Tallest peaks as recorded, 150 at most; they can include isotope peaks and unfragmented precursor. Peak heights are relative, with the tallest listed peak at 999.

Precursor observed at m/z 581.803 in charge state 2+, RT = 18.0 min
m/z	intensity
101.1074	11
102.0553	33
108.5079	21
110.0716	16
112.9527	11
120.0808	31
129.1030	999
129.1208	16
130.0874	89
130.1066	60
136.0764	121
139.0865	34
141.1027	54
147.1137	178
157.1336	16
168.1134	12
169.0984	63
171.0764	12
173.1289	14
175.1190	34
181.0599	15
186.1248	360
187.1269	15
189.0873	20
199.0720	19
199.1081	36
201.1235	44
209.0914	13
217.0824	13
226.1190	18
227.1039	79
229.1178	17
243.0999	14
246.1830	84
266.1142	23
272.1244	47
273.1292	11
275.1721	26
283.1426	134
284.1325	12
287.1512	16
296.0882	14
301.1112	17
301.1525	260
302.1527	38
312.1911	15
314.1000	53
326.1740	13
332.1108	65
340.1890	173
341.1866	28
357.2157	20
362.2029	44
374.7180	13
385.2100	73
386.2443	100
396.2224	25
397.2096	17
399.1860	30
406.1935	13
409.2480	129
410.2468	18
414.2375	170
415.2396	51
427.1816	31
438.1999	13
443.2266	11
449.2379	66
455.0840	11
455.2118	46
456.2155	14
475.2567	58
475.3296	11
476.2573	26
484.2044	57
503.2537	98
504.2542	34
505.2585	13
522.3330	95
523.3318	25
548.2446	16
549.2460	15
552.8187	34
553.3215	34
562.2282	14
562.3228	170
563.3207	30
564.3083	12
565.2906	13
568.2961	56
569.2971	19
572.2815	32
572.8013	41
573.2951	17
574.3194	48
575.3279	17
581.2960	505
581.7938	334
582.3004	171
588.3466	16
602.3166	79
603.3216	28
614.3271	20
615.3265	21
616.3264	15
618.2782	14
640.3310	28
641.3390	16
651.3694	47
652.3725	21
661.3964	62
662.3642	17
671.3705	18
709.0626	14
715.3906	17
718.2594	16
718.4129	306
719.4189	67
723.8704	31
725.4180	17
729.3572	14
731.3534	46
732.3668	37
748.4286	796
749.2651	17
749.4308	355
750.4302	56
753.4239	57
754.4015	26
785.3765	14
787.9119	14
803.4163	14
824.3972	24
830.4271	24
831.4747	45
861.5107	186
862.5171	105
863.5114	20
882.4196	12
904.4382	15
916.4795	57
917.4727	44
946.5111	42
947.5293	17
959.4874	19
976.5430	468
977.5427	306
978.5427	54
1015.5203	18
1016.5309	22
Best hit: ESDLGVLSSGAK 99%
Mods: none; Explained intensity: 25%; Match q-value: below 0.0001; Protein: Molybdopterin oxidoreductase (DEACI_1719, A0A8S0Y3Z7)
Identified fragments: y1+ at 147.11, y3+ at 275.17, y4+ at 362.20, y5+ at 449.24, y6+ at 562.32, y7+ at 661.40, y8+ at 718.41, b2+ at 217.08, b3+ at 332.11, y1-H2O+ at 129.10, y1-NH3+ at 130.09, y2-NH3+ at 201.12, y11-NH3+ at 1016.53, b2-H2O+ at 199.07, b3-H2O+ at 314.10, b4-H2O+ at 427.18, b5-H2O+ at 484.20, a1+ at 102.06, a2+ at 189.09, prec-H2O++ at 572.80, prec-NH3++ at 573.30, imm K at 101.11, y1-H2O+ isotope at 130.11, y6+ isotope at 563.32, y8+ isotope at 719.42
Probably mixed in: GKDLPELYVK, charge 2, m/z 581.33; its peaks: b2+ at 186.12, y2+ at 246.18, b3+ at 301.15, y3+ at 409.25, b4+ at 414.24, y4+ at 522.33, b6+ at 640.33, y6+ at 748.43, y7+ at 861.51, b8+ at 916.48, y8+ at 976.54

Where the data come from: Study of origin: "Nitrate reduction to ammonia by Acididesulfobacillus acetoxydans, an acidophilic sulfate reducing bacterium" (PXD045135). Taxon: Acididesulfobacillus acetoxydans. Sample conditions: strain: DSM 29876; material: cells; medium: anoxic basal medium with glycerol and yeast extract; time: mid-exponential phase; treatment: nitrate as electron acceptor (20 mM nitrate). The protease here was trypsin. Mass spectrometer: Orbitrap Exploris 480. Fragmentation method: HCD.